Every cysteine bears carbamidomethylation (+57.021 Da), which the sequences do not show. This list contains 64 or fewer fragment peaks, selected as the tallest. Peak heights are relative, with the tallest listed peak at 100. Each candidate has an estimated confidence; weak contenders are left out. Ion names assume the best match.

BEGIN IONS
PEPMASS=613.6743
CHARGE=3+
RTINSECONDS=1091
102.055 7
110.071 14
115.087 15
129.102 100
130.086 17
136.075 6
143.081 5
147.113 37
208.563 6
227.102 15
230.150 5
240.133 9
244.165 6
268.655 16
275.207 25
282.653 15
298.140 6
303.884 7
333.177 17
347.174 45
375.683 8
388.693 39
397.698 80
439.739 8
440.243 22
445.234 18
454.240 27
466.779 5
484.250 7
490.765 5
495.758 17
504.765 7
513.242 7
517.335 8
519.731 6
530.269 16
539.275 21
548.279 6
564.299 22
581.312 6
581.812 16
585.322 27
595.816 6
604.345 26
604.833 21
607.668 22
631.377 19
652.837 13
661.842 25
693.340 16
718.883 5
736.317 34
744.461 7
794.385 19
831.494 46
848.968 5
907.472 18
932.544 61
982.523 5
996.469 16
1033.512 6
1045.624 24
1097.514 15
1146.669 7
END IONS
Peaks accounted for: 102.055 [E immonium]; 110.071 [H immonium]; 115.087 [a2]; 129.102 [y1-H2O]; 130.086 [y1-NH3]; 143.081 [b2]; 147.113 [y1]; 275.207 [y2]; 282.653 [b5++]; 347.174 [b6++]; 388.693 [b7-H2O++]; 397.698 [b7++]; 445.234 [b8-H2O++]; 454.240 [b8++]; 466.779 [y8++]; 495.758 [b9-H2O++]; 504.765 [b9++]; 517.335 [y4]; 539.275 [b10-H2O++]; 548.279 [b10++]; 564.299 [b5]; 595.816 [b11-H2O++]; 607.668 [prec-H2O+++]; 631.377 [y5]; 652.837 [b12-H2O++]; 661.842 [b12++]; 693.340 [b6]; 744.461 [y6]; 794.385 [b7]; 831.494 [y7]; 848.968 [y14++]; 907.472 [b8]; 932.544 [y8]; 1045.624 [y9]; 1146.669 [y10]
Shortlist:
1. AAQRHETLTSLNLEKK (prob. 99%)
Calculated monoisotopic mass: 1838.0010 Da
Intensity explained: 70%
Bond coverage: 11 of 15
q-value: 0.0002
From protein: Protein FAM162A (FAM162A, Q96A26)
Protein positions: 125-140
Precursor neutral mass: 1838.001 Da
Stretches of unproven order: Q3-H5, L13-E14

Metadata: The origin of the sample is Homo sapiens. Sample conditions: material: right atrium biopsy; clinical group: mitral valve regurgitation; fraction: 1. Proteolysis: trypsin. Note that the data were acquired on Q Exactive with HCD fragmentation.